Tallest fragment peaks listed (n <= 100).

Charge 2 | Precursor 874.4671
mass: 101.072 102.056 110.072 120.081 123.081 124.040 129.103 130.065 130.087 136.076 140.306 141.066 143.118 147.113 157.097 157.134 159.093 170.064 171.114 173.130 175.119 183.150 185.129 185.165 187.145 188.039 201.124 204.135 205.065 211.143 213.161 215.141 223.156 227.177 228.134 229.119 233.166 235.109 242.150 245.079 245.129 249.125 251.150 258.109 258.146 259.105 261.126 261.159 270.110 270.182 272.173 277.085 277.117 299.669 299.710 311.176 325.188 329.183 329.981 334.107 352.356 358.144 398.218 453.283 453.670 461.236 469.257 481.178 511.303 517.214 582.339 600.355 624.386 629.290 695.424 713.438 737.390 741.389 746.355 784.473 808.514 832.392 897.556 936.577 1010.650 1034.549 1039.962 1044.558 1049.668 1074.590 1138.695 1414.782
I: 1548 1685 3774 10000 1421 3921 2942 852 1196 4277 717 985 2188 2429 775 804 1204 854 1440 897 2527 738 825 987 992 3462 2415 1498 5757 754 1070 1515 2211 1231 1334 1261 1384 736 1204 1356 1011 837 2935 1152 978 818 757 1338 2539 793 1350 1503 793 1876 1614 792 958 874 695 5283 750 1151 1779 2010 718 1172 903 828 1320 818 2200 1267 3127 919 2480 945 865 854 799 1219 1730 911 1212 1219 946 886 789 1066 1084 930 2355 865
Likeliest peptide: GM(+15.99)EFEGAIIALFHLLA
Match confidence: 0.99
PTMs: oxidation on M2; Elemental formula: C82H126N18O22S; Share of listed intensity explained: 33%; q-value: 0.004; Source protein: Protein transport protein Sec61 subunit alpha isoform 1 (SEC61A1, P61619); Taxon: Homo sapiens; Specificity: one end was not made by the enzyme; Order not shown by the fragments: G1-M2, G6-A7, H13-A16
Peak annotations:
imm(F): 120.081
b2: 205.065
b3: 334.107
imm(H): 110.072
b3-CH4SO: 270.110
y11: 1138.695
y4: 453.283
int(LFH): 398.218
imm(E): 102.056
int(LFHL): 511.303
y5: 600.355
y7: 784.473
y8: 897.556
int(GAI): 242.150
int(EGA): 258.109
b2-CH4SO: 141.066
y9: 1010.650
y6: 713.438
int(ALFH): 469.257
b4: 481.178
y2-H2O: 185.129

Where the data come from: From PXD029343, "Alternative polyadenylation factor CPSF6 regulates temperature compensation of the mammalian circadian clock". Species: Homo sapiens. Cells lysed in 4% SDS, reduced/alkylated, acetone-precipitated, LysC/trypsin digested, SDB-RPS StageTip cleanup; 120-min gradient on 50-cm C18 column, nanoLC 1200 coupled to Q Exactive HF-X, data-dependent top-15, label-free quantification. Sample conditions: strain: U-2 OS; material: cells. Proteolysis was carried out with trypsin. Fragmentation used: HCD.